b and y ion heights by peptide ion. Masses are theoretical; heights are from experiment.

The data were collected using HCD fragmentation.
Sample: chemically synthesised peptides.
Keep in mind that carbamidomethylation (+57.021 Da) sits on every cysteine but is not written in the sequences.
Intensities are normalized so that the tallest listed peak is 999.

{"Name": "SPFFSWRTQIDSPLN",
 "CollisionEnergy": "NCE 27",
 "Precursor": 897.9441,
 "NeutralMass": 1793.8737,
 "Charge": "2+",
 "msms": [[343.198,999,"y3"],[1452.691,420,"b12"],[430.230,280,"y4"],[1365.659,280,"b11"],[332.160,230,"b3"],[1250.632,200,"b10"],[726.849,190,"b12^2"],[775.375,160,"b13^2"],[1316.659,160,"y11"],[185.092,150,"b2"],[683.333,140,"b11^2"],[1137.548,140,"b9"],[831.917,120,"b14^2"],[479.229,100,"b4"],[908.441,100,"b7"],[246.145,80,"y2"],[1043.548,80,"y9"],[1229.627,80,"y10"],[1463.728,80,"y12"],[545.257,70,"y5"],[566.261,70,"b5"],[133.061,60,"y1"],[658.341,60,"y6"],[569.277,50,"b9^2"],[887.447,50,"y8"],[625.819,40,"b10^2"],[1009.489,40,"b8"],[1610.796,40,"y13"],[732.367,20,"y12^2"],[854.428,20,"y14^2"],[786.399,10,"y7"],[805.902,10,"y13^2"],[1662.828,10,"b14"]]}

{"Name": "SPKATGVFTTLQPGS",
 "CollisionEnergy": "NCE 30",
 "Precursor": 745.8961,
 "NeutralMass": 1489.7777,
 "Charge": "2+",
 "msms": [[260.124,999,"y3"],[1231.668,390,"b12"],[641.362,120,"b7"],[1103.609,90,"b11"],[788.430,80,"b8"],[990.525,70,"b10"],[445.243,50,"b9^2"],[163.071,40,"y2"],[388.183,40,"y4"],[889.478,40,"b9"],[384.224,20,"b4"],[485.272,20,"b5"],[542.293,20,"b6"],[552.308,20,"b11^2"],[185.092,10,"b2"],[313.187,10,"b3"]]}

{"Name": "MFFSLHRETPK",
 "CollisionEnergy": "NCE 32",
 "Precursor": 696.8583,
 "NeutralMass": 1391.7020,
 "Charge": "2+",
 "msms": [[244.166,999,"y2"],[279.116,729,"b2"],[1114.600,649,"y9"],[557.804,609,"y9^2"],[967.532,589,"y8"],[767.416,579,"y6"],[1149.551,460,"b9"],[631.338,410,"y10^2"],[880.500,260,"y7"],[630.357,250,"y5"],[575.279,180,"b9^2"],[147.113,170,"y1"],[484.270,170,"y8^2"],[426.185,160,"b3"],[345.213,140,"y3"],[1048.503,130,"b8"],[1261.669,110,"y10"],[513.217,100,"b4"],[524.755,100,"b8^2"],[763.360,60,"b6"],[919.461,60,"b7"],[382.183,50,"b6^2"],[384.212,50,"y6^2"],[440.754,40,"y7^2"],[474.256,30,"y4"],[623.805,30,"b10^2"],[460.234,20,"b7^2"],[626.301,20,"b5"]]}

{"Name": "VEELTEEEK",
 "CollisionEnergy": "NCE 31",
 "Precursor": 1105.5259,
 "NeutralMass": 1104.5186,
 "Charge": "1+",
 "msms": [[635.288,999,"y5"],[358.161,919,"b3"],[534.241,599,"y4"],[229.118,470,"b2"],[405.198,450,"y3"],[471.245,350,"b4"],[877.415,350,"y7"],[748.372,310,"y6"],[276.155,270,"y2"],[701.335,180,"b6"],[1006.458,170,"y8"],[572.293,160,"b5"],[830.378,130,"b7"],[147.113,80,"y1"]]}

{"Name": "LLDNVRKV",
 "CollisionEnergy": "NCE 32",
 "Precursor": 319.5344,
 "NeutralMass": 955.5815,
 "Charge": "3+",
 "msms": [[730.421,999,"y6"],[615.394,749,"y5"],[501.351,340,"y4"],[402.282,290,"y3"],[365.714,140,"y6^2"],[308.200,120,"y5^2"],[246.181,90,"y2"],[118.086,60,"y1"],[422.256,60,"y7^2"],[227.175,20,"b2"],[251.179,20,"y4^2"]]}

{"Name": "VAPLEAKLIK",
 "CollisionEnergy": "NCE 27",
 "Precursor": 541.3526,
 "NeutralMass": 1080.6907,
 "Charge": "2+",
 "msms": [[456.300,999,"y8^2"],[491.818,90,"y9^2"],[911.592,70,"y8"],[171.113,50,"b2"],[701.456,40,"y6"],[147.113,20,"y1"],[814.540,20,"y7"],[572.413,10,"y5"]]}

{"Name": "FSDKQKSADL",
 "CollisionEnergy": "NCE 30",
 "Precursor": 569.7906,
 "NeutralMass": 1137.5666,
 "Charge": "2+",
 "msms": [[504.243,999,"b9^2"],[496.256,547,"y9^2"],[247.129,333,"y2"],[452.740,238,"y8^2"],[235.108,214,"b2"],[446.730,214,"b8^2"],[904.473,214,"y8"],[606.288,166,"b5"],[661.352,166,"y6"],[789.446,166,"y7"],[533.293,143,"y5"],[132.102,119,"y1"],[395.227,119,"y7^2"],[734.383,119,"b6"],[892.452,119,"b8"],[991.505,119,"y9"],[478.230,95,"b4"],[350.135,71,"b3"],[821.415,71,"b7"],[405.198,48,"y4"],[411.211,48,"b7^2"],[1007.479,48,"b9"],[367.695,24,"b6^2"]]}

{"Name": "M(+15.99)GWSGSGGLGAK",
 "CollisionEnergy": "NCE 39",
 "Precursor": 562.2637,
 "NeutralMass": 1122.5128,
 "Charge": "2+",
 "msms": [[733.384,999,"y9"],[275.171,643,"y3"],[646.352,620,"y8"],[205.064,471,"b2"],[147.113,390,"y1"],[502.298,299,"y6"],[391.143,264,"b3"],[589.330,253,"y7"],[388.255,207,"y4"],[218.150,195,"y2"],[445.277,195,"y5"],[976.485,138,"y11"],[919.463,126,"y10"],[478.175,23,"b4"]]}

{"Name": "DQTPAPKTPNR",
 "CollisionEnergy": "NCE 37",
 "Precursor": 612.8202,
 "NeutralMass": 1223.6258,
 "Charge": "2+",
 "msms": [[880.500,999,"y8"],[712.410,689,"y6"],[244.093,649,"b2"],[356.709,370,"y6^2"],[440.754,270,"y8^2"],[386.215,170,"y3"],[487.262,170,"y4"],[783.447,170,"y7"],[345.140,140,"b3"],[981.548,130,"y9"],[175.119,110,"y1"],[491.277,100,"y9^2"],[392.227,90,"y7^2"],[615.357,60,"y5"]]}

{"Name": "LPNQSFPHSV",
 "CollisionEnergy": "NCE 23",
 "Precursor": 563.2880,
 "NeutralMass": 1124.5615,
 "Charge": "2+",
 "msms": [[506.746,999,"y9^2"],[461.233,310,"b8^2"],[504.749,310,"b9^2"],[439.230,220,"y4"],[915.432,190,"y8"],[673.330,140,"y6"],[687.346,100,"b6"],[458.220,90,"y8^2"],[211.144,80,"b2"],[586.298,70,"y5"],[205.118,60,"y2"],[453.246,60,"b4"],[921.458,60,"b8"],[540.278,50,"b5"],[801.389,50,"y7"],[1012.485,50,"y9"],[342.177,40,"y3"],[784.399,40,"b7"],[325.187,30,"b3"]]}

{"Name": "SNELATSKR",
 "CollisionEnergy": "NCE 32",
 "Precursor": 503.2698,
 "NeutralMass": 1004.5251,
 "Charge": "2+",
 "msms": [[562.331,999,"y5"],[675.415,589,"y6"],[202.082,490,"b2"],[331.125,450,"b3"],[804.457,410,"y7"],[491.294,390,"y4"],[175.119,230,"y1"],[390.246,110,"y3"],[459.754,100,"y8^2"],[402.732,50,"y7^2"],[444.209,50,"b4"],[338.211,30,"y6^2"],[281.669,20,"y5^2"],[303.214,20,"y2"],[515.246,20,"b5"],[416.214,10,"b8^2"]]}